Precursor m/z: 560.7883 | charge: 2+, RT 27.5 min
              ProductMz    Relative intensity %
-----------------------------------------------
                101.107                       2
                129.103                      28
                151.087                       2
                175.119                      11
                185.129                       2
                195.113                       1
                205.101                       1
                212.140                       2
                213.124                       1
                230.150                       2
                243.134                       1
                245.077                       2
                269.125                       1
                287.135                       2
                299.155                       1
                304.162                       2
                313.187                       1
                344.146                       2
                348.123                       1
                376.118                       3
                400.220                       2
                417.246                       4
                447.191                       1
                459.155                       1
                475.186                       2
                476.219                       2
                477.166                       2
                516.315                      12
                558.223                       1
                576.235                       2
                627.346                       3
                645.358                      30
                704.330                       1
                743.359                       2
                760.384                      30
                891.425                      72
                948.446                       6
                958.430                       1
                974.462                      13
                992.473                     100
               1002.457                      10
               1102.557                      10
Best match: KTMDEVIER [almost certain, 99%]
Mods: none; Monoisotopic mass: 1119.5594 Da; Share of listed intensity explained: 81%; Bonds covered: 8 of 8; Source protein: Retinal dehydrogenase 2 (ALDH1A2, O94788); Position in protein: 429-437; Precursor neutral mass: 1119.562 Da
Peak assignments:
- y1, 175.119
- y2, 304.162
- y3, 417.246
- y4, 516.315
- y5, 645.358
- y6, 760.384
- y7, 891.425
- y8, 992.473
- b2, 230.150
- b4, 476.219
- b6, 704.330
- y2-17, 287.135
- y3-17, 400.220
- y5-18, 627.346
- y6-17, 743.359
- y8-18, 974.462
- b2-18, 212.140
- b2-17, 213.124
- a1, 101.107
- internal IE, 243.134
- internal DE, 245.077
- internal DEV, 344.146
- internal TMD, 348.123
- internal MDE, 376.118
- internal MDEV, 475.186
- internal TMDE, 477.166

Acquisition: This sample is of Homo sapiens origin. HLA class I immunopeptidome of a patient-derived epithelioid mesothelioma cell line, explored to find candidate tumor antigens (cancer testis antigens, endogenous retrovirus-derived and modified peptides) for vaccines. HLA-I peptides were immunoprecipitated from one cell line and fractionated into 10 pooled RP-HPLC fractions, each analysed by LC-MS/MS. No protease was used to prepare these peptides. Recorded on Orbitrap Fusion.